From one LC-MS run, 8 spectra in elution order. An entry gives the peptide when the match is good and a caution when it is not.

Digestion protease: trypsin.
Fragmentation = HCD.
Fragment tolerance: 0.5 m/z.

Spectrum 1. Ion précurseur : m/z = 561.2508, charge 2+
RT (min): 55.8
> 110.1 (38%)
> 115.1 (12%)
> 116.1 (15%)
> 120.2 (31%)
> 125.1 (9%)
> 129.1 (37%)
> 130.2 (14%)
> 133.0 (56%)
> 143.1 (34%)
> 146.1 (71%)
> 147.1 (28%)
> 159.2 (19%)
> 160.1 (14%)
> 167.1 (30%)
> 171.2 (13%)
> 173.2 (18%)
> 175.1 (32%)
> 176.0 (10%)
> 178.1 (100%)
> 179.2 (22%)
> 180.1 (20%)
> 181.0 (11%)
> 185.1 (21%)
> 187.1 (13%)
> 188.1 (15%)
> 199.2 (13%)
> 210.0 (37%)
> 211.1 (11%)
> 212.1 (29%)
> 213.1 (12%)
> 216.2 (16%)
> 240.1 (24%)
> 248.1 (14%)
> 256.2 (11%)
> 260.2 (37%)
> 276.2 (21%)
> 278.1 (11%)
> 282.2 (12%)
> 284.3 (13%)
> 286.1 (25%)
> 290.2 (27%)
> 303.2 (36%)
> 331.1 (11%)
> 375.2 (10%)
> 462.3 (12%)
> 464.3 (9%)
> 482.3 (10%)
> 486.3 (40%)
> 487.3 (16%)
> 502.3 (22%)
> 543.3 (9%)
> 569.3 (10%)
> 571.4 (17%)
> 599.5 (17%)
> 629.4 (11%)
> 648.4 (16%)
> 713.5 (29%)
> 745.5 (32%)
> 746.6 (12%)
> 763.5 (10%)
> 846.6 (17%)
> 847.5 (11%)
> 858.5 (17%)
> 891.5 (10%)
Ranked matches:
1. DC[Carbamidomethyl]TPWSDIK (probable)
Peak identities:
260.2,y2
129.1,y1-H2O
745.5,y6
276.2,b2
159.2,imm. W
846.6,y7
648.4,y5
248.1,a2
462.3,y4
746.6,y6 isotope
847.5,y7 isotope
375.2,y3

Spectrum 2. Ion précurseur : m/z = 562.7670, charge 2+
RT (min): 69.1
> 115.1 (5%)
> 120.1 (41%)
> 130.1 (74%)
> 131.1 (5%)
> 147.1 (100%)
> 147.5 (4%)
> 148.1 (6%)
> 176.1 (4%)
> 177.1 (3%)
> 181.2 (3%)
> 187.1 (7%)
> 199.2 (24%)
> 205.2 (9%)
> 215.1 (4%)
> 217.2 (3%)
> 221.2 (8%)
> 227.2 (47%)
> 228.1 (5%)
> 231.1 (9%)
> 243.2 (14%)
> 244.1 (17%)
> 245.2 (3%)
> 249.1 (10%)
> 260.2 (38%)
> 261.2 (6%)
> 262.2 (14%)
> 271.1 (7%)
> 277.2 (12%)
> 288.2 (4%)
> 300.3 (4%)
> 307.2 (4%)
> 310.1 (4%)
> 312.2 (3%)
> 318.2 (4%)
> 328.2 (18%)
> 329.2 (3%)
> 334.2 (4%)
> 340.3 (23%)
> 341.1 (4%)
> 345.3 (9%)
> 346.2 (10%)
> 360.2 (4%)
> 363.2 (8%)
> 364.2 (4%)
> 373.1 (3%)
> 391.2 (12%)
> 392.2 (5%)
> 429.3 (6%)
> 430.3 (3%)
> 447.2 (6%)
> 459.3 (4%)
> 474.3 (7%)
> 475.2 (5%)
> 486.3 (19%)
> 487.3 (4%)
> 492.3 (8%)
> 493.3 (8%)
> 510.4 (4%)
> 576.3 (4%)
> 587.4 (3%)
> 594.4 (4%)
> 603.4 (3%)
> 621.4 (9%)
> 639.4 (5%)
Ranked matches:
1. FGGEFTPELQ (secure)
Peak identities:
147.1,y1
130.1,y1-NH3
260.2,y2
486.3,y4
244.1,b3-H2O
243.2,y2-NH3
262.2,b3
391.2,b4
205.2,b2
621.4,b6-H2O
363.2,a4
187.1,b2-H2O
639.4,b6
487.3,y4 isotope

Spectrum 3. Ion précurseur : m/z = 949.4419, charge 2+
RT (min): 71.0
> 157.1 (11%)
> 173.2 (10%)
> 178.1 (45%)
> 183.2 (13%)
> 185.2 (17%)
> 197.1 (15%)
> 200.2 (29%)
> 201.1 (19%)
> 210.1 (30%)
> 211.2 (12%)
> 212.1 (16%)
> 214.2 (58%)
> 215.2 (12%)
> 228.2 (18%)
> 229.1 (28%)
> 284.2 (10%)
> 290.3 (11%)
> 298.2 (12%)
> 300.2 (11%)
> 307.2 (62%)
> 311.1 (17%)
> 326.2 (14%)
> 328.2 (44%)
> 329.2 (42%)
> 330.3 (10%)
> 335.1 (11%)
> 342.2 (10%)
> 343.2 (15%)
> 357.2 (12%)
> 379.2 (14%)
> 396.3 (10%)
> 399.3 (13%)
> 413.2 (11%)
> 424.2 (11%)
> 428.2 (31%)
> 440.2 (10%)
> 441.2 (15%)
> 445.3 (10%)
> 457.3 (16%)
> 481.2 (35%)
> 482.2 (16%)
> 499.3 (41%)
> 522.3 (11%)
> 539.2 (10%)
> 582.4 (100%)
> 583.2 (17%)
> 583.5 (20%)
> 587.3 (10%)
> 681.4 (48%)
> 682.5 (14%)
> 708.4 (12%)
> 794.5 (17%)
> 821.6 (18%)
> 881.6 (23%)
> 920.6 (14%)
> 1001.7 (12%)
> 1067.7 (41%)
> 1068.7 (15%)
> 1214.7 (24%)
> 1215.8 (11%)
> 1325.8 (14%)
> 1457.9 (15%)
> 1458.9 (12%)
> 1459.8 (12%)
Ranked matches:
1. VNNLDQFGESVVTM[Carbamidomethyl]C[Carbamidomethyl]K (uncertain)
2. VNNLDQFGE[Carbamidomethyl]SVVTMC[Carbamidomethyl]K (outside chance)
Peak identities, taking the likeliest candidate:
307.2,y2
214.2,b2
328.2,b3
1067.7,y9
1214.7,y10
881.6,y7
794.5,y6
311.1,b3-NH3
1457.9,y12
441.2,b4
197.1,b2-NH3
1068.7,y9 isotope
1458.9,y12 isotope
413.2,a4
1215.8,y10 isotope
290.3,y2-NH3
424.2,b4-NH3
300.2,a3
539.2,b5-NH3

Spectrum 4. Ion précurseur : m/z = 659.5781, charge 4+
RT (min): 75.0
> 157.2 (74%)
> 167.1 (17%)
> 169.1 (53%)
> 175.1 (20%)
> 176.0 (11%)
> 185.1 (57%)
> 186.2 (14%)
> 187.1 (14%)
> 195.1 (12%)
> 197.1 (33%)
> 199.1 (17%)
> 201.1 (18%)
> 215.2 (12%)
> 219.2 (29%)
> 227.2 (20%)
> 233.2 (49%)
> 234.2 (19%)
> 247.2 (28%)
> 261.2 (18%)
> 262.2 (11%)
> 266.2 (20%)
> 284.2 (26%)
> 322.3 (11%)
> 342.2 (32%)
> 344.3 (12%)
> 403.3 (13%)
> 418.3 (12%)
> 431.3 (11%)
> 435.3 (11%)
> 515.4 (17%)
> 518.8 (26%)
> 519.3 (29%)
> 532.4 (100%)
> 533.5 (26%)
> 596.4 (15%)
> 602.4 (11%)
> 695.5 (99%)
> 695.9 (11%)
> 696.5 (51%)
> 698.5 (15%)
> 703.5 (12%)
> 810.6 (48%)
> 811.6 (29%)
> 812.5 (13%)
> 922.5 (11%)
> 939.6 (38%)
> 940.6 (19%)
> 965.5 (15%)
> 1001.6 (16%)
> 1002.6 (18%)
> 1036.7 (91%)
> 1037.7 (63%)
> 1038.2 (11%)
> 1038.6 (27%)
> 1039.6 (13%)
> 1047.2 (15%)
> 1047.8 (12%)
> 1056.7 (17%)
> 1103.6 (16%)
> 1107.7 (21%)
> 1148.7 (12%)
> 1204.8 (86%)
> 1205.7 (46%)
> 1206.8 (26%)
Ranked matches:
1. SPVFLYEDH[Carbamidomethyl]TGKPAPEDYPLFR (uncertain)
2. SPVFLYE[Carbamidomethyl]DHTGKPAPEDYPLFR (outside chance)
3. SPVFLYED[Carbamidomethyl]HTGKPAPEDYPLFR (outside chance)
Peak identities, taking the likeliest candidate:
532.4,y4
695.5,y5 or y12^2
1036.7,y8
1204.8,y10
157.2,a2 or y1-H2O
1037.7,y8 isotope
185.1,b2
810.6,y6
1205.7,y10 isotope
939.6,y7
811.6,y6 isotope
533.5,y4 isotope
284.2,b3
1107.7,y9
175.1,y1
940.6,y7 isotope
515.4,y4-NH3
698.5,y17^3
1148.7,b20-H2O^2
322.3,y2
922.5,y7-NH3
431.3,b4
435.3,y3

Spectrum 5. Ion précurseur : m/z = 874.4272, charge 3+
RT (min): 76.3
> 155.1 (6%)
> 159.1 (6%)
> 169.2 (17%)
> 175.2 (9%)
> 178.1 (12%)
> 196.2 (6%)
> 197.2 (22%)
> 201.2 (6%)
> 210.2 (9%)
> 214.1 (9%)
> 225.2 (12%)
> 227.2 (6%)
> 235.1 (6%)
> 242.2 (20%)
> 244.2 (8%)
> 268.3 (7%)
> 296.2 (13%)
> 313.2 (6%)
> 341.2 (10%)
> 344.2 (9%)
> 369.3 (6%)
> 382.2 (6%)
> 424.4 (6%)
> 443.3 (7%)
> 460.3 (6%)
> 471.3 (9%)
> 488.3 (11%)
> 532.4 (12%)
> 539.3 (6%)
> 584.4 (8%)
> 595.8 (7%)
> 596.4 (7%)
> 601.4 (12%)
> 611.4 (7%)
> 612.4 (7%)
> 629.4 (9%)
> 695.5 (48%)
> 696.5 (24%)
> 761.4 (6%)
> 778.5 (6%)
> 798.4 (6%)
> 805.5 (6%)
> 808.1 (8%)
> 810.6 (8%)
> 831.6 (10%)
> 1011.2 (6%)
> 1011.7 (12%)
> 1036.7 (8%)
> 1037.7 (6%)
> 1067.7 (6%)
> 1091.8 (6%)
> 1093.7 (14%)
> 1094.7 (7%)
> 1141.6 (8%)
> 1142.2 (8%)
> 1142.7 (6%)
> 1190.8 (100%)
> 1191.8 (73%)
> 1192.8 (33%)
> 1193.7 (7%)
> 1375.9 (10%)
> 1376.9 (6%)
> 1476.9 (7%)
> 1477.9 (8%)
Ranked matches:
1. [Carbamidomethyl]-SPVFLYEDHTGKPGPEDYPLFR (uncertain)
Peak identities:
1190.8,y20^2 or y10
695.5,y5
696.5,y5 isotope
242.2,b2
1093.7,y9
601.4,b5
225.2,b2-NH3
532.4,y4
488.3,b4
341.2,b3
1375.9,y12
471.3,b4-NH3
214.1,a2
175.2,y1
1036.7,y8 or b18-H2O^2
810.6,y6
1476.9,y13
595.8,y10^2
1094.7,y9 isotope
1376.9,y12 isotope
1011.2,y17^2
798.4,y14-H2O^2
460.3,a4
1067.7,y18^2
313.2,a3

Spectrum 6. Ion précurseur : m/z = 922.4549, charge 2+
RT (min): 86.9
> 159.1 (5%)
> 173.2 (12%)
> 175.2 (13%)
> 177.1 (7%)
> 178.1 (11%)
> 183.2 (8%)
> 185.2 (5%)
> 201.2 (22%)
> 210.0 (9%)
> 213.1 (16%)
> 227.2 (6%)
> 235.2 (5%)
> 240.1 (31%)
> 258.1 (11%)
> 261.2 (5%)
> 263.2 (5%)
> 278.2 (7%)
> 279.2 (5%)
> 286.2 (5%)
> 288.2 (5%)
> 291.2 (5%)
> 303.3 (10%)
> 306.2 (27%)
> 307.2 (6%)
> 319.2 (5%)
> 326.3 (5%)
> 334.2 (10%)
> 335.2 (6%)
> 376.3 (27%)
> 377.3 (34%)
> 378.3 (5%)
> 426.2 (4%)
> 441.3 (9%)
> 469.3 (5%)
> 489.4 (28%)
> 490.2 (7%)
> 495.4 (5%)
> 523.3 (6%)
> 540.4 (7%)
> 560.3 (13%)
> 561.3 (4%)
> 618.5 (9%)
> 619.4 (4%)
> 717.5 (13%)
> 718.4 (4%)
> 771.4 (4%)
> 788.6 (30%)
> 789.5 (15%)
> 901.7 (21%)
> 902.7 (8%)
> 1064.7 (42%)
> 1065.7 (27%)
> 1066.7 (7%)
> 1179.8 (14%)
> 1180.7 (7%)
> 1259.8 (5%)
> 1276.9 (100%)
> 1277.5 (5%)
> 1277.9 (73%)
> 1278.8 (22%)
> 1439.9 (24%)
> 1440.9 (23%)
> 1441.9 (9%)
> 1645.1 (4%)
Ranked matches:
1. VTGFYPDYIAVEWQR (secure)
Peak identities:
1276.9,y10
1064.7,y8
377.3,a4
240.1,b3-H2O
788.6,y6
489.4,y3
1065.7,y8 isotope
1439.9,y11
1440.9,y11 isotope
201.2,b2
901.7,y7
789.5,y6 isotope
1179.8,y9
175.2,y1
717.5,y5
173.2,a2
258.1,b3
303.3,y2
618.5,y4
902.7,y7 isotope
183.2,b2-H2O
540.4,a5
1180.7,y9 isotope
490.2,y3 isotope
159.1,imm. W
1259.8,y10-NH3
286.2,y2-NH3
718.4,y5 isotope
619.4,y4 isotope

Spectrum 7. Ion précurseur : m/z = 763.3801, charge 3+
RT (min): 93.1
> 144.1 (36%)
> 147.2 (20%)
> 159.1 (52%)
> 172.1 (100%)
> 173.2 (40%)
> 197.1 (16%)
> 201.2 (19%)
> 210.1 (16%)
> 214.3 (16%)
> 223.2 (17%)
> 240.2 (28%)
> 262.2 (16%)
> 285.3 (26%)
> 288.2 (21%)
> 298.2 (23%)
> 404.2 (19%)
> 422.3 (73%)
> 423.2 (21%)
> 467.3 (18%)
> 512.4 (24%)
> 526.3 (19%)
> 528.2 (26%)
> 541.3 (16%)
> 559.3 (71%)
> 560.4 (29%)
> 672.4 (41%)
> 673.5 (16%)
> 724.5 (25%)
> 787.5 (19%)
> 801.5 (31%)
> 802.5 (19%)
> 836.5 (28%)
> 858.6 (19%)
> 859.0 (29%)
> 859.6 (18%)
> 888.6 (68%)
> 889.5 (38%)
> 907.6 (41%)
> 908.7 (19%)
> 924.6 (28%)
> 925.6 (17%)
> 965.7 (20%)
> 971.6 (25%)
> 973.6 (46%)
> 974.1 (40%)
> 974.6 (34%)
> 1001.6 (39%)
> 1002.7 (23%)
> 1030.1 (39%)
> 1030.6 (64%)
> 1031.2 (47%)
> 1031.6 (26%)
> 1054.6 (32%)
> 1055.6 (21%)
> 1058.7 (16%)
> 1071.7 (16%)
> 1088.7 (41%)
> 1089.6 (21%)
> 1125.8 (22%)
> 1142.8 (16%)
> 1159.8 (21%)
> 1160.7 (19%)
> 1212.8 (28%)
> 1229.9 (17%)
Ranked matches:
1. TQLEELEDELQATE[Carbamidomethyl]DAKLR (outside chance)
2. TQLEELEDELQATED[Carbamidomethyl]AKLR (outside chance)
3. TQLEELEDELQATEDAK[Carbamidomethyl]LR (outside chance)
Peak identities, taking the likeliest candidate:
973.6,y16^2
1088.7,y9
1030.1,y17^2
1089.6,y9 isotope
288.2,y2

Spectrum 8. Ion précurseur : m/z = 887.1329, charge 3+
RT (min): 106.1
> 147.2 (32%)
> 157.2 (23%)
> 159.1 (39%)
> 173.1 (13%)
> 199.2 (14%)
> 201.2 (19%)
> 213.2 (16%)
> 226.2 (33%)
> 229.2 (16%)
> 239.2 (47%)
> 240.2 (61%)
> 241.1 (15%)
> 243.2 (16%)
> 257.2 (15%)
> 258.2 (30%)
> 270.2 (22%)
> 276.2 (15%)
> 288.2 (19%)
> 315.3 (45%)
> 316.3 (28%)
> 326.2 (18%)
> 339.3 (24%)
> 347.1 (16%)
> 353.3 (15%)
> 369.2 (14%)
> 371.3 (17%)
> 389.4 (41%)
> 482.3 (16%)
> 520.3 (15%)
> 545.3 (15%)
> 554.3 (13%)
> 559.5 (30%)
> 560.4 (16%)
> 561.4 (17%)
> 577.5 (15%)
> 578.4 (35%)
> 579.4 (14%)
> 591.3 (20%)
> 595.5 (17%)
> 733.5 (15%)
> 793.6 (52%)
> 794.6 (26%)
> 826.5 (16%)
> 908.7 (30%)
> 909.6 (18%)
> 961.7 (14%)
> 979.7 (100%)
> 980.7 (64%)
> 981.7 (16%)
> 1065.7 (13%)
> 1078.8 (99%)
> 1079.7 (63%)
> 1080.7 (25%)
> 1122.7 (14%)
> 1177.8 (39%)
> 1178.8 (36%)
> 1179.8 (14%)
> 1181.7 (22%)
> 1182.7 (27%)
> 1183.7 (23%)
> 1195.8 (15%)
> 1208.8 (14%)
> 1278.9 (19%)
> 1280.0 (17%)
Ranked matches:
1. QKPQITEEQLE[Carbamidomethyl]TVVADFSGLLEK (uncertain)
2. QKPQITE[Carbamidomethyl]EQLETVVADFSGLLEK (outside chance)
3. QKPQITEE[Carbamidomethyl]QLETVVADFSGLLEK (outside chance)
Peak identities, taking the likeliest candidate:
979.7,y9
1078.8,y10
980.7,y9 isotope
793.6,y7
389.4,y3
1177.8,y11
1178.8,y11 isotope
578.4,b5-NH3
147.2,y1
559.5,y5
908.7,y8
794.6,y7 isotope
1278.9,y12
909.6,y8 isotope
1280.0,y12 isotope
595.5,b5
482.3,b4
577.5,b5-H2O
276.2,y2
257.2,b2
1195.8,b10
961.7,y9-H2O
579.4,b5-NH3 isotope
1065.7,b9-NH3